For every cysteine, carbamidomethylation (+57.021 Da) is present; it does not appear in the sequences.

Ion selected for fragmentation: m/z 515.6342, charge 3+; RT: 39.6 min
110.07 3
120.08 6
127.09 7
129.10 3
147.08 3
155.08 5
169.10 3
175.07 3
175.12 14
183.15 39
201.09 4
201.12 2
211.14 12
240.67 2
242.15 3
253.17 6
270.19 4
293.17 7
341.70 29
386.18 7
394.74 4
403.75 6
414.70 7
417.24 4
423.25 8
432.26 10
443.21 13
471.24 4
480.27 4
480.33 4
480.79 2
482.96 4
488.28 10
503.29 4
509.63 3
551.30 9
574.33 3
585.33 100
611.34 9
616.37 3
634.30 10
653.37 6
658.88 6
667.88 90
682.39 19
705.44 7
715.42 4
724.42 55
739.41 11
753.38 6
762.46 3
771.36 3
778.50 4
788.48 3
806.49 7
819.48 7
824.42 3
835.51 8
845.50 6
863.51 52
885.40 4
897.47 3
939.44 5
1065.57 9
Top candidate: PILRPAGTGPPALER, secure, 99%
Modifications: none; Formula: C69H117N21O19; Monoisotopic mass: 1543.8835 Da; Error: -1.7 ppm; Bonds covered: 12 of 14; Neutral mass: 1543.881 Da; Order taken from the database: P5-A6, L13-E14
Marked peaks: 127.09 [int GP-CO], 155.08 [int GP], 169.10 [int PA], 175.12 [y1+], 183.15 [a2+], 211.14 [b2+], 240.67 [b4++], 270.19 [int LR], 293.17 [y5++], 341.70 [y6++], 394.74 [b8-H2O++], 403.75 [b8++], 417.24 [y3+], 423.25 [b9-H2O++], 432.26 [b9++], 480.33 [b4+], 480.79 [b10++], 488.28 [y4+], 509.63 [p-H2O+++], 585.33 [y5+], 611.34 [y12++], 658.88 [y13-H2O++], 667.88 [y13++], 682.39 [y6+], 705.44 [b7+], 715.42 [y14-H2O++], 724.42 [y14++], 739.41 [y7+], 778.50 [a8+], 788.48 [b8-H2O+], 806.49 [b8+], 835.51 [a9+], 845.50 [b9-H2O+], 863.51 [b9+], 897.47 [y9+], 1065.57 [y11+]

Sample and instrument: The sample was obtained from Homo sapiens. Fragmented by HCD.